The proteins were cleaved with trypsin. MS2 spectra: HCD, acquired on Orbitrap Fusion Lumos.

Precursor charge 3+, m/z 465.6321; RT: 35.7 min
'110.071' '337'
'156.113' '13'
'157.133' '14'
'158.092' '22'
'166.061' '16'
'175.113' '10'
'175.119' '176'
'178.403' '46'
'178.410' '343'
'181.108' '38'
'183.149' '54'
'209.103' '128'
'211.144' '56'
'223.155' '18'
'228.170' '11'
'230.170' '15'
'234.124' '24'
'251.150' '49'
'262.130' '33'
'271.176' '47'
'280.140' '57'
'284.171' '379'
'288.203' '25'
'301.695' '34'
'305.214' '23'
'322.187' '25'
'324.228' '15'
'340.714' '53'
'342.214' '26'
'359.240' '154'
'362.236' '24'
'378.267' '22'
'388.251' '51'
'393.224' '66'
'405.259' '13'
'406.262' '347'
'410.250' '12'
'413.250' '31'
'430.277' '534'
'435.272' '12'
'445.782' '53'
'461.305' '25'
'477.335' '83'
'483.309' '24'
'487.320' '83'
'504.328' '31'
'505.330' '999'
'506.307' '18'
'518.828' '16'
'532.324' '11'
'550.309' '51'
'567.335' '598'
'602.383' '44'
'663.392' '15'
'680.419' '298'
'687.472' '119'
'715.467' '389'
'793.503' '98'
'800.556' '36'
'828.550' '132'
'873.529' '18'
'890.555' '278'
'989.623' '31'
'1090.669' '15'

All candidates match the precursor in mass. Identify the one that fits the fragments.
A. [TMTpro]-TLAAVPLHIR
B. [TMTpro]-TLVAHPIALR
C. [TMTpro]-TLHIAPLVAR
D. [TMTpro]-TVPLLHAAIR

[TMTpro]-TVPLLHAAIR, choice D. How many b and y ions does each candidate match? 4 for A, 6 for B, 3 for C and 19 for D.

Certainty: high, 99%
Assignments: b(2) = 505.33, y(5) = 567.34, y(4) = 430.28, b(4) = 715.47, y(5) 2+ = 284.17, b(1) = 406.26, immonium H = 110.07, y(6) = 680.42, y(8) = 890.56, y(1) = 175.12, y(3) = 359.24, b(5) = 828.55, int. HA = 209.10, a(4) = 687.47, y(7) = 793.50, b(2)-H2O = 487.32, a(2) = 477.34, int. LHAA = 393.22, int. HAA = 280.14, int. PL = 211.14, int. PL-CO = 183.15, y(8) 2+ = 445.78, y(6) 2+ = 340.71, y(5)-NH3 = 550.31, int. LH = 251.15, y(2)-NH3 = 271.18, b(3) = 602.38, int. HA-CO = 181.11, a(5) = 800.56, y(4)-NH3 = 413.25, y(9) = 989.62, y(3)-NH3 = 342.21, int. LHA = 322.19, y(2) = 288.20, b(6) 2+ = 483.31, intact tag = 305.21, a(1) = 378.27, y(1)-NH3 = 158.09, int. LH-CO = 223.16, y(8)-NH3 = 873.53, b(7) 2+ = 518.83, y(6)-NH3 = 663.39, int. PLL = 324.23, int. LLHA = 435.27, int. PLLHA = 532.32